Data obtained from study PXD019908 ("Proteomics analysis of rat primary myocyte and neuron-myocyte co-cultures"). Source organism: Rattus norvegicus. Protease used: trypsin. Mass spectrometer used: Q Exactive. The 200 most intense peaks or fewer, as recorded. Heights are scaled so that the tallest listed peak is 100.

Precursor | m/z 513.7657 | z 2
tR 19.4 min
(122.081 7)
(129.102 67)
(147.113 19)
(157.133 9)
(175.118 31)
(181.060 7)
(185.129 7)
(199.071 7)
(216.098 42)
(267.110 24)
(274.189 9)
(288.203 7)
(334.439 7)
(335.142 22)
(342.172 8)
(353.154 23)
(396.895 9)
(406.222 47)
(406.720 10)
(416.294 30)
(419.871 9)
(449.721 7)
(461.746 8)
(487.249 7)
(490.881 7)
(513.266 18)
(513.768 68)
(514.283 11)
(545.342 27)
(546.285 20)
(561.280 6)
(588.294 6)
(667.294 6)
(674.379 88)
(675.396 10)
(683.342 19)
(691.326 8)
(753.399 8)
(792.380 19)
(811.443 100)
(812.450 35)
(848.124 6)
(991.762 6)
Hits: {"SQHEELRK": "90%"}
Modified residues: none | Intensity explained: 69% | Bond coverage: 5 of 7 | Protein match: Golgi integral membrane protein 4 (Golim4, Q5BJK8) | Protein positions: 123-130 | Organism: Rattus norvegicus | Order taken from the database: S1-Q2, L6-R7
Annotated peaks: 147.113 = y1 +K | 416.294 = y3 +LR | 545.342 = y4 +E | 674.379 = y5 +E | 811.443 = y6 +H | 406.222 = y6^2 | 216.098 = b2 +SQ | 353.154 = b3 +H | 129.102 = y1-18 | 461.746 = y7-17^2 | 199.071 = b2-17 | 335.142 = b3-18 | 513.768 = p^2 | 267.110 = int HE | 406.720 = y6^2 13C | 812.450 = y6 13C